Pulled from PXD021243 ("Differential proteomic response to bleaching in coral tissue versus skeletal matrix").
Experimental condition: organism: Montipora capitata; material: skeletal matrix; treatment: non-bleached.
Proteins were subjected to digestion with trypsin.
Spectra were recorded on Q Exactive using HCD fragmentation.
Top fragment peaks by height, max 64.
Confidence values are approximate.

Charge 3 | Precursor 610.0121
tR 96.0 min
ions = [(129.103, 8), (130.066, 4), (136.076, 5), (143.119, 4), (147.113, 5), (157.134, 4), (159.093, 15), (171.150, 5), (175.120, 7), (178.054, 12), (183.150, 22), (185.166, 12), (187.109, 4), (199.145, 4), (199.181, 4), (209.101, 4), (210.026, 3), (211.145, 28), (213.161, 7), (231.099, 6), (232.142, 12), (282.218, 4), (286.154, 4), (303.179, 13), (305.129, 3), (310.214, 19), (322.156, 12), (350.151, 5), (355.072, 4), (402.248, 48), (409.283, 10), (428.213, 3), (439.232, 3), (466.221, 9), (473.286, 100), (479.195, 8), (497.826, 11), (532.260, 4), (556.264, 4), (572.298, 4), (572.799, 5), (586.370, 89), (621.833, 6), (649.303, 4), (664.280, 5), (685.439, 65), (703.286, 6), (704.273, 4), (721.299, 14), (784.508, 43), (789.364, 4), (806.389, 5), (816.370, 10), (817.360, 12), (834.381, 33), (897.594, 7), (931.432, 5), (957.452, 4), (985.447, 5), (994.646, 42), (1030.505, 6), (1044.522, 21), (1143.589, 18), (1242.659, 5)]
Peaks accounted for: 175.120 is y1 +R | 232.142 is y2 +G | 303.179 is y3 +A | 402.248 is y4 +V | 473.286 is y5 +A | 586.370 is y6 +I | 685.439 is y7 +V | 897.594 is y9 +VI | 994.646 is y10 +P | 497.826 is y10²⁺ | 350.151 is b2 +WY | 479.195 is b3 +E | 664.280 is b5 +GQ | 721.299 is b6 +G | 834.381 is b7 +I | 931.432 is b8 +P | 1030.505 is b9 +V | 1143.589 is b10 +I | 1242.659 is b11 +V | 286.154 is y3-NH3 | 703.286 is b6-H2O | 704.273 is b6-NH3 | 816.370 is b7-H2O | 817.360 is b7-NH3 | 322.156 is a2 | 806.389 is a7 | 183.150 is internal IP-CO | 185.166 is internal VI-CO | 211.145 is internal IP | 213.161 is internal VI | 310.214 is internal IPV | 409.283 is internal PVIV | 136.076 is immonium Y | 159.093 is immonium W
Suggested sequence: WYEGQGIPVIVIAVAGR, probability 0.60; WYEGQGIPVVIIAVAGR, probability 0.15; something unlisted, probability 0.25
The order of two neighbouring residues is in doubt.